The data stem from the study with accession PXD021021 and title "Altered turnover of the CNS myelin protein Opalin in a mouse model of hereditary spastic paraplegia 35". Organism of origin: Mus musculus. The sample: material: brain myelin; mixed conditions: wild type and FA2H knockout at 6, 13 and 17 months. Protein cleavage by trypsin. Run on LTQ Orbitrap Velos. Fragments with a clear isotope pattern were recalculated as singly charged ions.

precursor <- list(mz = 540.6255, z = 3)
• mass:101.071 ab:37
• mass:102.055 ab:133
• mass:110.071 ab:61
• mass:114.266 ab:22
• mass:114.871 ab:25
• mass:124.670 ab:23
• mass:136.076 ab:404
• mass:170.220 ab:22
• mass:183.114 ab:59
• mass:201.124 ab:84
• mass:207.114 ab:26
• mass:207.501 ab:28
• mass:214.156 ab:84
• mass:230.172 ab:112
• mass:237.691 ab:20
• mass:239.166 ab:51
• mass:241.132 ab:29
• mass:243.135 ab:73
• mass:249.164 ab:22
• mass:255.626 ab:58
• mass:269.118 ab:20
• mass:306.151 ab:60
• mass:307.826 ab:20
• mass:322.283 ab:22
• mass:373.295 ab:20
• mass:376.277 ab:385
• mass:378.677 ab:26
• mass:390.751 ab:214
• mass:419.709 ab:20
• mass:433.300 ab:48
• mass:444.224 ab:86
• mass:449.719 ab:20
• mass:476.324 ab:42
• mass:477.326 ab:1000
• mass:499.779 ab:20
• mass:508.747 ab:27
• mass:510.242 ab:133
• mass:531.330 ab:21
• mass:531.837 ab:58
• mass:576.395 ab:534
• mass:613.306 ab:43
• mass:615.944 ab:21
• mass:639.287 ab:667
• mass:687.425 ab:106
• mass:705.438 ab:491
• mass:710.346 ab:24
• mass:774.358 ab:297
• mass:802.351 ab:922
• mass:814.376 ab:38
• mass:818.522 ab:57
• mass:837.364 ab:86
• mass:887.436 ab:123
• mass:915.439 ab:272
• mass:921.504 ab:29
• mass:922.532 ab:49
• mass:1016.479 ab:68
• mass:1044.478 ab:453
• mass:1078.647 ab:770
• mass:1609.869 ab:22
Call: TRHDEYLEVTK(tmt) (almost certain, 99%)
Species: Mus musculus
Observed mass: 1618.855 Da
Order taken from the database: T1-D4
Fragment assignments: 376.277 -> y1 | 477.326 -> y2 | 239.166 -> y2++ | 576.395 -> y3 | 705.438 -> y4 | 818.522 -> y5 | 510.242 -> b4 | 255.626 -> b4++ | 639.287 -> b5 | 802.351 -> b6 | 915.439 -> b7 | 1044.478 -> b8 | 687.425 -> y4-H2O | 241.132 -> b2-NH3 | 774.358 -> a6 | 887.436 -> a7 | 1016.479 -> a8 | 183.114 -> int(VT-H2O) | 201.124 -> int(VT) | 243.135 -> int(LE) | 102.055 -> imm E | 110.071 -> imm H | 136.076 -> imm Y | 230.172 -> whole tag